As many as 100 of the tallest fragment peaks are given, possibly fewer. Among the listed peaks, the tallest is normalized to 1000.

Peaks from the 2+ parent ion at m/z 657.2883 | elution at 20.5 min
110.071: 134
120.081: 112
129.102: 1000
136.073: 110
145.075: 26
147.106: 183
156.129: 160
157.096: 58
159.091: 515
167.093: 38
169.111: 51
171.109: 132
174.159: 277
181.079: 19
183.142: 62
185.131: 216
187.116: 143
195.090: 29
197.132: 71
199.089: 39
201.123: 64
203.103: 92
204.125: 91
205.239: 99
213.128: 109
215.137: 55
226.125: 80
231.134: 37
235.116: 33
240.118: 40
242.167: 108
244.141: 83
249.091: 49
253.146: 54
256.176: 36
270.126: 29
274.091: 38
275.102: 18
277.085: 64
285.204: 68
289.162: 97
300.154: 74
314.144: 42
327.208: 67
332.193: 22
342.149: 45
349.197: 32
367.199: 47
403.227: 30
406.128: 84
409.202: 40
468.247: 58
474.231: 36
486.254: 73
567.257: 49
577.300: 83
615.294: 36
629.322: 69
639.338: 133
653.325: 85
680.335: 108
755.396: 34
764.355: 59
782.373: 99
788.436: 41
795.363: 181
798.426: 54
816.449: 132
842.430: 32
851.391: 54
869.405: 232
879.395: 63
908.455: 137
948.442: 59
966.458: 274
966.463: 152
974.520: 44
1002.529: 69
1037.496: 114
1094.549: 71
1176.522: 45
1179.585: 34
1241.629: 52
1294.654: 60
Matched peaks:
136.073 → imm(Y)
249.091 → a2
277.085 → b2
289.162 → y2
406.128 → b3
567.257 → y4
680.335 → y5
795.363 → y6
908.455 → y7
1037.496 → y8
Assignment: M[Oxidation]EEIDLYDNR
Chance of being right: 0.90
Next best: n/a
Mods: oxidation on M1; Theoretical neutral mass: 1312.5605 Da; Precursor error: +1.2 ppm; Backbone bonds with an ion: 6 of 9; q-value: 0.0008; Stretches of unproven order: M1-E2, Y7-D8, N9-R10
Probably co-isolated: KVTITESGWPSQGQTYGK [z=3] - y3 367.199, y4 468.247, y6 653.325, b8 816.449, b9 1002.529

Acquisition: The digestion used trypsin.